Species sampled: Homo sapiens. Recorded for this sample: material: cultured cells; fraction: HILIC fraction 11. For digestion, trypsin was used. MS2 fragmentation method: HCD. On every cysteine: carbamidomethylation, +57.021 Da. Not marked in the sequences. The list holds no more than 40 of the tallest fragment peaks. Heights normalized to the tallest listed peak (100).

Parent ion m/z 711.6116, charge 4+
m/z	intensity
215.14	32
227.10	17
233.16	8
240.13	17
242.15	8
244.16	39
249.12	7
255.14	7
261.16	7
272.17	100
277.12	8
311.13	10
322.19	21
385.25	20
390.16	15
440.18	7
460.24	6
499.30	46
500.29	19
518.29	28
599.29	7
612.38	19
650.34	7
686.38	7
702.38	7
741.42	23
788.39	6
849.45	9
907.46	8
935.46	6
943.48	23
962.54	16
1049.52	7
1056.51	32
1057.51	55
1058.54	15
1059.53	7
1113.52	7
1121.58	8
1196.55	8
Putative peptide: TLFEKLPEYFFENKNSDEINIPR (confidence 0.99)
PTMs: none
Precursor mass error: -0.2 ppm
Neutral mass: 2842.417 Da
Order not shown by the fragments: T1-L2, F3-L6, P7-Y9, F11-E12, N13-K14, S16-D17, P22-R23
Peak assignments: 215.14 = b2; 227.10 = internal PE; 233.16 = internal LF-28; 249.12 = internal FE-28; 255.14 = y2-17; 261.16 = internal LF; 272.17 = y2; 277.12 = internal FE; 385.25 = y3; 390.16 = internal PEY; 499.30 = y4; 518.29 = internal LFEK; 612.38 = y5; 650.34 = y11(2+); 741.42 = y6; 788.39 = y13(2+); 943.48 = y8; 1056.51 = y17(2+); 1057.51 = y9; 1121.58 = b9